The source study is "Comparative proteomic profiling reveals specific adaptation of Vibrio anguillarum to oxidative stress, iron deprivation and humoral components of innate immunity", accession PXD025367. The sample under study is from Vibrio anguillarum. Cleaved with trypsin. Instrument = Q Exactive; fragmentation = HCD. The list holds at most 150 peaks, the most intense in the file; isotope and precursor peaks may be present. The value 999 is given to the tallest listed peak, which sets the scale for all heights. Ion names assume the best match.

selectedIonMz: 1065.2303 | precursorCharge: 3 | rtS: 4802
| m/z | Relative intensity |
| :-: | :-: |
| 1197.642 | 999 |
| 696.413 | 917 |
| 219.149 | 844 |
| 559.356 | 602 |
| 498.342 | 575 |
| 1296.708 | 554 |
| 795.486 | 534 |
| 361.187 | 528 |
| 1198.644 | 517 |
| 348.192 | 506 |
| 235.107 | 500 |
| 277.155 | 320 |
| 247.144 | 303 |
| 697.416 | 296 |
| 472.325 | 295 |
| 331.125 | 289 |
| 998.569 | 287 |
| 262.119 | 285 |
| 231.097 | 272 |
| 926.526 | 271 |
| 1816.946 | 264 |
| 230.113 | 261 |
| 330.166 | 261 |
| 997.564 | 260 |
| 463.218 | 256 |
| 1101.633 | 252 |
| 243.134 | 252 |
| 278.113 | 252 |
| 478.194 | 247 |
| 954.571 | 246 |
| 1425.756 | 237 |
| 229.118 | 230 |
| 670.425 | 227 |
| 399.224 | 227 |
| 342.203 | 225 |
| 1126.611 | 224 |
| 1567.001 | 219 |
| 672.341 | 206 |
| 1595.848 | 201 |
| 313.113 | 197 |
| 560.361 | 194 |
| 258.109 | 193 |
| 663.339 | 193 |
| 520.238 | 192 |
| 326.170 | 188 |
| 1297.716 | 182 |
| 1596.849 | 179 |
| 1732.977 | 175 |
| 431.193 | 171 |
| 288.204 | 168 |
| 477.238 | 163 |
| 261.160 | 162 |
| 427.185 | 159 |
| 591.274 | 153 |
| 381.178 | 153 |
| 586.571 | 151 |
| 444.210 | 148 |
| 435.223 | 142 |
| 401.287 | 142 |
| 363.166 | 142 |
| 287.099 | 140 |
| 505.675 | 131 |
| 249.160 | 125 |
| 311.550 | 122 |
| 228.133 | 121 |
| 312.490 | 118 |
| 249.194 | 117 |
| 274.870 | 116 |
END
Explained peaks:
288.20	y2
401.29	y3
472.33	y4
559.36	y5
696.41	y6
795.49	y7
926.53	y8
997.56	y9
1126.61	y10
1197.64	y11
1296.71	y12
1425.76	y13
1595.85	y15
247.14	b2
361.19	b3
672.34	b6-18
219.15	a2
229.12	int(DL)
235.11	int(YA)
243.13	int(IE)
249.16	int(LY-28)
262.12	int(FN)
277.16	int(LY)
278.11	int(GYG)
313.11	int(NTD-18)
330.17	int(TDL)
331.13	int(NTD)
342.20	int(DLL)
348.19	int(LYA)
363.17	int(FNT)
399.22	int(IEVG)
431.19	int(EAMV)
444.21	int(NTDL)
463.22	int(YGLE)
477.24	int(YAIE)
478.19	int(FNTD)
560.36	y5 isotope
697.42	y6 isotope
998.57	y9 isotope
1198.64	y11 isotope
1297.72	y12 isotope
1596.85	y15 isotope
Assignment: VFNTDLLYAIEVGYGLEVAEAMVHSAILR
Match confidence: almost certain, 99%
Modified residues: none
Error: +5.1 ppm
Explained intensity: 73%
Bonds covered: 15 of 28
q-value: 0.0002
Observed mass: 3192.669 Da
Order not fixed by the main ion series: V1-F2, T4-Y14, G15-L16, L28-R29